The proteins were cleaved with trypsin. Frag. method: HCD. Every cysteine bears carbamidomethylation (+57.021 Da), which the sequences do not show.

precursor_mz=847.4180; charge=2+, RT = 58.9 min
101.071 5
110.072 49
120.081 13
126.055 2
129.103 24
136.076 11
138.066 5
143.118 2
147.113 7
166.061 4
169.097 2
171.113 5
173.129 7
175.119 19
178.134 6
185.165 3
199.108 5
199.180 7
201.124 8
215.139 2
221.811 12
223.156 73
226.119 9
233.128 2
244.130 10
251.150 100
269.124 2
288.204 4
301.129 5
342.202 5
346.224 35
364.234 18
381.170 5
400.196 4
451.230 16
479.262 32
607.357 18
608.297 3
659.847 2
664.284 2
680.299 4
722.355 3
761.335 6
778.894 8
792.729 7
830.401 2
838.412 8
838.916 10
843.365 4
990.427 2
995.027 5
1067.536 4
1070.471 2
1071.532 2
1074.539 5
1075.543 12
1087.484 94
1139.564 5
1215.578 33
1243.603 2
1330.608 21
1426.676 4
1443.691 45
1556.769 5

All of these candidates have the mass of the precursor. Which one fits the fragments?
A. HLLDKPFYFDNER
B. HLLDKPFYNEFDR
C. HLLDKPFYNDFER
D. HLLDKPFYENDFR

C.

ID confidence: 99%
Peak identities: b2 (251.150) | y8 (1087.484) | a2 (223.156) | imm. H (110.072) | y11 (1443.691) | b3-18 (346.224) | y9 (1215.578) | b4 (479.262) | y10 (1330.608) | y1 (175.119) | b3 (364.234) | b5 (607.357) | y3 (451.230) | imm. F (120.081) | imm. Y (136.076) | int. DK (244.130) | precursor-17^2 (838.916) | precursor-18^2 (838.412) | y12^2 (778.894) | y12 (1556.769) | int. LLD (342.202) | y6 (843.365) | y11-17 (1426.676) | y5 (680.299) | y11^2 (722.355) | y9^2 (608.297) | y7 (990.427) | b10 (1243.603)